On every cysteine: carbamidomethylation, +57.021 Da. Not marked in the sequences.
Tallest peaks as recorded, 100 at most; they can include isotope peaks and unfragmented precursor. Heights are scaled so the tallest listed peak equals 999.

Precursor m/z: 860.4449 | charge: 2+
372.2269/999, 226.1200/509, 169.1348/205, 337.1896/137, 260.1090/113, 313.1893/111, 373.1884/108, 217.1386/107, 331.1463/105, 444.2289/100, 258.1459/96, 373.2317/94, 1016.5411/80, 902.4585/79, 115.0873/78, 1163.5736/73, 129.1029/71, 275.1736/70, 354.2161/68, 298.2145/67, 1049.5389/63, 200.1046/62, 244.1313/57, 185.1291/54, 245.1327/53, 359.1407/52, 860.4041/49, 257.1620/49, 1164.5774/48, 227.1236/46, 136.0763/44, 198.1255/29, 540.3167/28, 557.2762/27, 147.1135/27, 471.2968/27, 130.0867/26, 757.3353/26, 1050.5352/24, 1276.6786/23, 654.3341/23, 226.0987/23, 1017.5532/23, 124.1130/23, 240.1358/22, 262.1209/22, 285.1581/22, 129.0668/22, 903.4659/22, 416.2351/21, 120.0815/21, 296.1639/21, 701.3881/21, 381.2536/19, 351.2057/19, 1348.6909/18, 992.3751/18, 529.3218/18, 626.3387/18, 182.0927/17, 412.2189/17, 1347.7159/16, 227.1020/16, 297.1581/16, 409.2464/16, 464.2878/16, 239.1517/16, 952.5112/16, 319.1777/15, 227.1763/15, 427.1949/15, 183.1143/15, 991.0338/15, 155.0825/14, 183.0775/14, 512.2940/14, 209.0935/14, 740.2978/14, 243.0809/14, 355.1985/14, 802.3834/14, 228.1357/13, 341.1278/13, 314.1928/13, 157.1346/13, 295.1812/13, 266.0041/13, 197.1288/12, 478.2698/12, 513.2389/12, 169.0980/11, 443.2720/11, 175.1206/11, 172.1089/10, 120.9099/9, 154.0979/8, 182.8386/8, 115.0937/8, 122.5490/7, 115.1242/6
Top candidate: LMQALNFNSETVPQK [99%]
Mods: none
Chemical formula: C75H122N20O24S
Calculated monoisotopic mass: 1718.8662 Da
Error: +5.3 ppm
Share of listed intensity explained: 73%
Bonds covered: 10 of 14
From protein: Interleukin-12 subunit alpha (IL12A, P29459)
Protein's organism: Homo sapiens
Measured neutral mass: 1718.875 Da
Stretches of unproven order: L1-Q3, N8-S9, E10-T11
Ions assigned: 147.1135 -> y1; 275.1736 -> y2; 372.2269 -> y3; 471.2968 -> y4; 701.3881 -> y6; 902.4585 -> y8; 1049.5389 -> y9; 1163.5736 -> y10; 1276.6786 -> y11; 1347.7159 -> y12; 373.1884 -> b3; 444.2289 -> b4; 1348.6909 -> b12; 129.1029 -> y1-H2O; 130.0867 -> y1-NH3; 257.1620 -> y2-H2O; 258.1459 -> y2-NH3; 354.2161 -> y3-H2O; 355.1985 -> y3-NH3; 427.1949 -> b4-NH3; 654.3341 -> b6-NH3; 217.1386 -> a2; 416.2351 -> a4; 157.1346 -> int. AL-CO; 169.1348 -> int. VP-CO; 172.1089 -> int. QA-CO; 185.1291 -> int. AL; 197.1288 -> int. VP; 198.1255 -> int. PQ-CO; 200.1046 -> int. QA; 226.1200 -> int. PQ; 228.1357 -> int. LN; 260.1090 -> int. MQ; 262.1209 -> int. NF; 313.1893 -> int. QAL; 331.1463 -> int. MQA; 120.0815 -> imm(F); 227.1236 -> int. PQ 13C; 314.1928 -> int. QAL 13C; 373.2317 -> y3 13C; 903.4659 -> y8 13C; 1050.5352 -> y9 13C; 1164.5774 -> y10 13C

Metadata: The biological source of the sample is Homo sapiens. The fragments were produced by HCD.